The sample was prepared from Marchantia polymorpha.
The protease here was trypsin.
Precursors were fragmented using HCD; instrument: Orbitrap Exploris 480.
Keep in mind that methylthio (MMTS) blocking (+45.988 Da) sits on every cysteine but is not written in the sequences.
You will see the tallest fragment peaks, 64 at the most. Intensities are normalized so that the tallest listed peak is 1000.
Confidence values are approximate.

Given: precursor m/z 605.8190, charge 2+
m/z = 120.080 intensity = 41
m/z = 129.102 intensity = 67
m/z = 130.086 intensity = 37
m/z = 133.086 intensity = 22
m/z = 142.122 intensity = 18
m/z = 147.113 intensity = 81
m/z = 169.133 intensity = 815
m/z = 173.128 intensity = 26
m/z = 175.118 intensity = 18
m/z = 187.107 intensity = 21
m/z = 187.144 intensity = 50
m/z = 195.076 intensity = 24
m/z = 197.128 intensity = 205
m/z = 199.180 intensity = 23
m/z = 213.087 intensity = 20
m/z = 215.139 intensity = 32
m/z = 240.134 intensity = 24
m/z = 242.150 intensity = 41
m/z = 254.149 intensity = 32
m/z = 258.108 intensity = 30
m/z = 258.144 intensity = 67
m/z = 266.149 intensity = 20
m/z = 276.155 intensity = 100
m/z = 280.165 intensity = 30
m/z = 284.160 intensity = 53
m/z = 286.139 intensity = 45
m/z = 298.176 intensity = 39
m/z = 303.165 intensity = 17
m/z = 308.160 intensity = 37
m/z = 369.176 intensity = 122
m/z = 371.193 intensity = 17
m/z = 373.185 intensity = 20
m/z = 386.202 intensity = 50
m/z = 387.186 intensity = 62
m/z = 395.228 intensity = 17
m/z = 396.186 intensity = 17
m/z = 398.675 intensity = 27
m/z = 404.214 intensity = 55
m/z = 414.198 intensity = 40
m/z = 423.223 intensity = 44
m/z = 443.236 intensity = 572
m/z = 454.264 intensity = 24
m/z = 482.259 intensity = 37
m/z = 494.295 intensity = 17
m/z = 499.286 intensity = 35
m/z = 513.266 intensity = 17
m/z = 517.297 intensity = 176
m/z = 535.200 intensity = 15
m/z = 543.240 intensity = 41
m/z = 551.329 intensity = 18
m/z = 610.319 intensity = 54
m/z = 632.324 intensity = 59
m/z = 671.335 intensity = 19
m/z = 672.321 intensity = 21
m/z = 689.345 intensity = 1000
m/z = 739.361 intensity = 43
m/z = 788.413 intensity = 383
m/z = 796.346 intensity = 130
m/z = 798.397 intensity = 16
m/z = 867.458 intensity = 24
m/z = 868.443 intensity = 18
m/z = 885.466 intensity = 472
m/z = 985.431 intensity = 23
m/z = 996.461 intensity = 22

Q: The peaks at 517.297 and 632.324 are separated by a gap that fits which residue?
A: The gap comes to 115.027. The residue that fits is aspartate (D), residue mass 115.027.

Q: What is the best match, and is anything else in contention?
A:
1) (-17.03)-QTIPVGDLQEK, probability 0.99

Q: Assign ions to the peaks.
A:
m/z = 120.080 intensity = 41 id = none
m/z = 129.102 intensity = 67 id = y1-H2O
m/z = 130.086 intensity = 37 id = y1-NH3
m/z = 133.086 intensity = 22 id = none
m/z = 142.122 intensity = 18 id = none
m/z = 147.113 intensity = 81 id = y1
m/z = 169.133 intensity = 815 id = int. PV-CO
m/z = 173.128 intensity = 26 id = none
m/z = 175.118 intensity = 18 id = none
m/z = 187.107 intensity = 21 id = none
m/z = 187.144 intensity = 50 id = int. TI-CO
m/z = 195.076 intensity = 24 id = b2-H2O
m/z = 197.128 intensity = 205 id = int. PV
m/z = 199.180 intensity = 23 id = none
m/z = 213.087 intensity = 20 id = b2
m/z = 215.139 intensity = 32 id = int. TI
m/z = 240.134 intensity = 24 id = none
m/z = 242.150 intensity = 41 id = int. LQ
m/z = 254.149 intensity = 32 id = int. PVG
m/z = 258.108 intensity = 30 id = int. QE
m/z = 258.144 intensity = 67 id = y2-H2O
m/z = 266.149 intensity = 20 id = none
m/z = 276.155 intensity = 100 id = y2
m/z = 280.165 intensity = 30 id = none
m/z = 284.160 intensity = 53 id = none
m/z = 286.139 intensity = 45 id = int. GDL
m/z = 298.176 intensity = 39 id = a3
m/z = 303.165 intensity = 17 id = none
m/z = 308.160 intensity = 37 id = b3-H2O
m/z = 369.176 intensity = 122 id = int. PVGD
m/z = 371.193 intensity = 17 id = int. LQE
m/z = 373.185 intensity = 20 id = none
m/z = 386.202 intensity = 50 id = y3-H2O
m/z = 387.186 intensity = 62 id = y3-NH3
m/z = 395.228 intensity = 17 id = a4
m/z = 396.186 intensity = 17 id = none
m/z = 398.675 intensity = 27 id = none
m/z = 404.214 intensity = 55 id = y3
m/z = 414.198 intensity = 40 id = int. GDLQ
m/z = 423.223 intensity = 44 id = b4
m/z = 443.236 intensity = 572 id = y8++
m/z = 454.264 intensity = 24 id = none
m/z = 482.259 intensity = 37 id = int. PVGDL
m/z = 494.295 intensity = 17 id = none
m/z = 499.286 intensity = 35 id = y4-H2O
m/z = 513.266 intensity = 17 id = none
m/z = 517.297 intensity = 176 id = y4
m/z = 535.200 intensity = 15 id = none
m/z = 543.240 intensity = 41 id = none
m/z = 551.329 intensity = 18 id = none
m/z = 610.319 intensity = 54 id = int. PVGDLQ
m/z = 632.324 intensity = 59 id = y5
m/z = 671.335 intensity = 19 id = y6-H2O
m/z = 672.321 intensity = 21 id = y6-NH3
m/z = 689.345 intensity = 1000 id = y6
m/z = 739.361 intensity = 43 id = none
m/z = 788.413 intensity = 383 id = y7
m/z = 796.346 intensity = 130 id = none
m/z = 798.397 intensity = 16 id = none
m/z = 867.458 intensity = 24 id = y8-H2O
m/z = 868.443 intensity = 18 id = y8-NH3
m/z = 885.466 intensity = 472 id = y8
m/z = 985.431 intensity = 23 id = none
m/z = 996.461 intensity = 22 id = none

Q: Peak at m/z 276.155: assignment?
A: The peak at m/z 276.155 comes from y2, that is, the last 2 residues (EK), charge 1+.